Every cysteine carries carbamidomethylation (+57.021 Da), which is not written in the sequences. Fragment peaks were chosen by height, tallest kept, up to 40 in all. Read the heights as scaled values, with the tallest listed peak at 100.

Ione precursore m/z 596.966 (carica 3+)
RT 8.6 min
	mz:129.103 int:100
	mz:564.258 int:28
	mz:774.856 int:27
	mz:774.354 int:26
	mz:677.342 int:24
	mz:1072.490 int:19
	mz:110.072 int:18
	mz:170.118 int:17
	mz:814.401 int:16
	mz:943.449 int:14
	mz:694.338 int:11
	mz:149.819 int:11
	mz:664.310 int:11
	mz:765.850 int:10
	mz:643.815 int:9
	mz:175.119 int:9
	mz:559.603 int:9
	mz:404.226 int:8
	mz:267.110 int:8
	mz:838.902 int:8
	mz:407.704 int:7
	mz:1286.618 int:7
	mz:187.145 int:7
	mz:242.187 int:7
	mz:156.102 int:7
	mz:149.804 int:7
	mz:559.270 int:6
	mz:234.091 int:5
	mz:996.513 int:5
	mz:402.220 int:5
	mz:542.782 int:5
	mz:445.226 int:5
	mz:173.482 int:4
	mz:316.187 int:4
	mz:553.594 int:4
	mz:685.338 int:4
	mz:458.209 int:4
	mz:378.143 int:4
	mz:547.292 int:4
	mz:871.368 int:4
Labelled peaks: 110.072 -> imm(H), 175.119 -> y1, 242.187 -> b2, 267.110 -> internal EH, 316.187 -> internal TK(hib), 402.220 -> b3, 404.226 -> y3, 407.704 -> y6^2, 559.270 -> y12^3, 559.603 -> y12^3 M+1, 564.258 -> y4, 643.815 -> y9^2, 677.342 -> y5, 685.338 -> y10-H2O^2, 694.338 -> y10^2, 774.354 -> y11^2, 774.856 -> y11^2 M+1, 814.401 -> y6, 943.449 -> y7, 1072.490 -> y8, 1286.618 -> y9
Leading candidate: LKCTK(hib)EEHLCTQR (prob. 90%)
Mods: hydroxyisobutyrylation on K5
Theoretical neutral mass: 1787.8658 Da
Intensity explained: 55%
Bonds covered: 11 of 12
Neutral mass: 1787.876 Da
Order not shown by the fragments: T11-Q12

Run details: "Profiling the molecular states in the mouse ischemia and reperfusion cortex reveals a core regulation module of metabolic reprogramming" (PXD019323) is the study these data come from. The sample is from Mus musculus. The protease here was trypsin. How were the spectra acquired? On Q Exactive Plus, using HCD.